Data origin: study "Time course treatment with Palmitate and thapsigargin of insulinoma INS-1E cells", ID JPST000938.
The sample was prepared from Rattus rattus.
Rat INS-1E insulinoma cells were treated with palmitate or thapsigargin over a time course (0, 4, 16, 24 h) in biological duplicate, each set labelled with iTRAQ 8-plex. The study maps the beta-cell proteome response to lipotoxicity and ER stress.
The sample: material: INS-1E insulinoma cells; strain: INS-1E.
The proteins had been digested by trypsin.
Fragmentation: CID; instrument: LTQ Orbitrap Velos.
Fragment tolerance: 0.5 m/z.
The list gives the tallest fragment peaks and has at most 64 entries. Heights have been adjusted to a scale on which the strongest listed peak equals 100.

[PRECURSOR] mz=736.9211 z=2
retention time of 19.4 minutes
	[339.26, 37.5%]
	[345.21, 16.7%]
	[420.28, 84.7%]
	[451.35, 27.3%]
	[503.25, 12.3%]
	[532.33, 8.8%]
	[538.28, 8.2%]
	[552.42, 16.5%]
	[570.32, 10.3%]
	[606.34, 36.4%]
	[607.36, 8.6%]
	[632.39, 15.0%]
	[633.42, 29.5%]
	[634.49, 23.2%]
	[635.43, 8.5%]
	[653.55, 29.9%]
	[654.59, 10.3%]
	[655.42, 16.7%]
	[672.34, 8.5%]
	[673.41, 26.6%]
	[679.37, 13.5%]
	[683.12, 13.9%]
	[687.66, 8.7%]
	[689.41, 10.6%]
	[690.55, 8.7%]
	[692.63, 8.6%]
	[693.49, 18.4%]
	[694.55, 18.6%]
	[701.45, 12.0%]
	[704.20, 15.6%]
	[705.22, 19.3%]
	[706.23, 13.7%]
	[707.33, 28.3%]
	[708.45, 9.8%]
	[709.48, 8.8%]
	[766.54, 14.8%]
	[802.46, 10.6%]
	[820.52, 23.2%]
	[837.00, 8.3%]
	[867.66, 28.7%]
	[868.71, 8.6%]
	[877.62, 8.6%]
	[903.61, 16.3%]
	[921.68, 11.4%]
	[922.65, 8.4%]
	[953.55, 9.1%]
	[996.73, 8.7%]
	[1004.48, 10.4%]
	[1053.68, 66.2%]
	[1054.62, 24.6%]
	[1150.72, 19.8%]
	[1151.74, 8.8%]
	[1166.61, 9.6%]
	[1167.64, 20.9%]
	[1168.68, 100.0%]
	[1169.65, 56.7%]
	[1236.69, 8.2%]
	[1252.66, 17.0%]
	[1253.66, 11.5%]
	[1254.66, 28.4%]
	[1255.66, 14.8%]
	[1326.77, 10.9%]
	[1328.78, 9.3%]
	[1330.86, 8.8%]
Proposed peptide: [iTRAQ8plex]-DGETLTTK[iTRAQ8plex]
Reliability: high, 99%
Modified residues: an iTRAQ 8-plex tag on the N-terminus and an iTRAQ 8-plex tag on K8; Calculated mass: 1471.8343 Da; Protein: Adrenodoxin, mitochondrial (Fdx1, P24483); Observed mass: 1471.828 Da; Stretches of unproven order: none
Peak assignments:
	[339.26, 37.5%] = none
	[345.21, 16.7%] = none
	[420.28, 84.7%] = b1
	[451.35, 27.3%] = y1
	[503.25, 12.3%] = none
	[532.33, 8.8%] = none
	[538.28, 8.2%] = none
	[552.42, 16.5%] = y2
	[570.32, 10.3%] = none
	[606.34, 36.4%] = b3
	[607.36, 8.6%] = b3 13C
	[632.39, 15.0%] = none
	[633.42, 29.5%] = none
	[634.49, 23.2%] = none
	[635.43, 8.5%] = none
	[653.55, 29.9%] = y3
	[654.59, 10.3%] = y3 13C
	[655.42, 16.7%] = none
	[672.34, 8.5%] = none
	[673.41, 26.6%] = none
	[679.37, 13.5%] = a4
	[683.12, 13.9%] = none
	[687.66, 8.7%] = none
	[689.41, 10.6%] = b4-H2O
	[690.55, 8.7%] = none
	[692.63, 8.6%] = none
	[693.49, 18.4%] = none
	[694.55, 18.6%] = none
	[701.45, 12.0%] = none
	[704.20, 15.6%] = none
	[705.22, 19.3%] = none
	[706.23, 13.7%] = none
	[707.33, 28.3%] = b4
	[708.45, 9.8%] = b4 13C
	[709.48, 8.8%] = none
	[766.54, 14.8%] = y4
	[802.46, 10.6%] = b5-H2O
	[820.52, 23.2%] = b5
	[837.00, 8.3%] = none
	[867.66, 28.7%] = y5
	[868.71, 8.6%] = y5 13C
	[877.62, 8.6%] = none
	[903.61, 16.3%] = b6-H2O
	[921.68, 11.4%] = b6
	[922.65, 8.4%] = b6 13C
	[953.55, 9.1%] = none
	[996.73, 8.7%] = y6
	[1004.48, 10.4%] = b7-H2O
	[1053.68, 66.2%] = y7
	[1054.62, 24.6%] = y7 13C
	[1150.72, 19.8%] = none
	[1151.74, 8.8%] = none
	[1166.61, 9.6%] = none
	[1167.64, 20.9%] = none
	[1168.68, 100.0%] = none
	[1169.65, 56.7%] = none
	[1236.69, 8.2%] = none
	[1252.66, 17.0%] = none
	[1253.66, 11.5%] = none
	[1254.66, 28.4%] = none
	[1255.66, 14.8%] = none
	[1326.77, 10.9%] = none
	[1328.78, 9.3%] = none
	[1330.86, 8.8%] = none